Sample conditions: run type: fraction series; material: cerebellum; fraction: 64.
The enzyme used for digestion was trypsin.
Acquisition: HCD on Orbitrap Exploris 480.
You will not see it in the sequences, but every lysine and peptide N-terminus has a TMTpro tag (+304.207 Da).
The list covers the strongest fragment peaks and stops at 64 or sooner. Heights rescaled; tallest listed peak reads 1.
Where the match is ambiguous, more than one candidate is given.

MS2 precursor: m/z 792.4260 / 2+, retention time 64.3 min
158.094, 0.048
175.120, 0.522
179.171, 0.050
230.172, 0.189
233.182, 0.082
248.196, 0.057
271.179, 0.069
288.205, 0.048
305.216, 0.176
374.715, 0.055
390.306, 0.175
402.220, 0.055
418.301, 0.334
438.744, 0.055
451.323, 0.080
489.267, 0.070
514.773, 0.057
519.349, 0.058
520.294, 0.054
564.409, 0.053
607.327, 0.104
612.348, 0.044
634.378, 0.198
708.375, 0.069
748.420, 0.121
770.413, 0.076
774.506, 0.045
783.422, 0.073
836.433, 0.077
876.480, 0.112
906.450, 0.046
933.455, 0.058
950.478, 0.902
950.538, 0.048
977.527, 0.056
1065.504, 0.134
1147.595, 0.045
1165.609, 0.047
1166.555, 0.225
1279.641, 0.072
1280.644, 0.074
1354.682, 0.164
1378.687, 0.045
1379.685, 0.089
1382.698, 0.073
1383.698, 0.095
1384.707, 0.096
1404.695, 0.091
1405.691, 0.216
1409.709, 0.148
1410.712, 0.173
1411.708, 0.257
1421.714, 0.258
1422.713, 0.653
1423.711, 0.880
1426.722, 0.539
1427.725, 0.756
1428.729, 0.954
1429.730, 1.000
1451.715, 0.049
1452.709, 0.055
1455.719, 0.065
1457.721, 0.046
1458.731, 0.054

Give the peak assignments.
[(158.094, "y1-NH3"), (175.120, "y1"), (271.179, "y2-NH3"), (288.205, "y2"), (305.216, "intact tag"), (390.306, "a1"), (402.220, "y3-NH3"), (418.301, "b1"), (519.349, "b2"), (520.294, "y4"), (607.327, "y5"), (634.378, "b3"), (708.375, "y6"), (748.420, "b4"), (783.422, "parent-H2O++"), (836.433, "y7"), (876.480, "b5"), (933.455, "y8-NH3"), (950.478, "y8"), (977.527, "b6"), (1065.504, "y9"), (1147.595, "b8-H2O"), (1165.609, "b8"), (1166.555, "y10")]

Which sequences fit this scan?
LTDNQTSTMIR
Match confidence: very high
Competing matches: none in contention

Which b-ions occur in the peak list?
b1, b2, b3, b4, b5, b6 and b8.

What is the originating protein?
Protein argonaute-2 (Ago2, Q8CJG0), residues 357 to 367.

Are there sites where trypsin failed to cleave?
No site was missed.

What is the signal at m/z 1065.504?
That's y9 at m/z 1065.504, in other words the last 9 residues (DNQTSTMIR), charge 1+.